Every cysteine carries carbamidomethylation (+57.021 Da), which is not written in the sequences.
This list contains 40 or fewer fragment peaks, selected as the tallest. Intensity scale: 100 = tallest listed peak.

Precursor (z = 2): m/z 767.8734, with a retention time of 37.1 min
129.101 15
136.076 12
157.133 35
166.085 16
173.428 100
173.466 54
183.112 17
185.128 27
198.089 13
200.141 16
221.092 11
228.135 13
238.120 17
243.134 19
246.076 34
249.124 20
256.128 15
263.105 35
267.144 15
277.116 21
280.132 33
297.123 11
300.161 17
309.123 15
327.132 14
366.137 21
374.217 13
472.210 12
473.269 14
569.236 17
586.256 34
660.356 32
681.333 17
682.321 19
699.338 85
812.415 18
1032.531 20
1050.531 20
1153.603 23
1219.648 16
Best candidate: [+42.0106]-VNSENIIENTVNF
Confidence in the match: 0.85
Modifications: acetylation on the N-terminus; Chemical formula: C66H103N17O25; Calculated mass: 1533.7311 Da; Mass error: +0.7 ppm; Observed mass: 1533.732 Da
Identified fragments: 166.085 y1, 280.132 y2, 256.128 b2, 472.210 b4, 586.256 b5, 699.338 b6, 812.415 b7, 263.105 y2-NH3, 238.120 b2-H2O, 569.236 b5-NH3, 681.333 b6-H2O, 682.321 b6-NH3, 228.135 a2

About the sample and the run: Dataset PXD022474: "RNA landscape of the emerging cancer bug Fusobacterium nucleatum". Source species: Fusobacterium nucleatum subsp. nucleatum ATCC 23726. Sample details: strain: ATCC 23726. Protease for the digest: trypsin. Fragmentation by HCD; spectra measured on Orbitrap Fusion.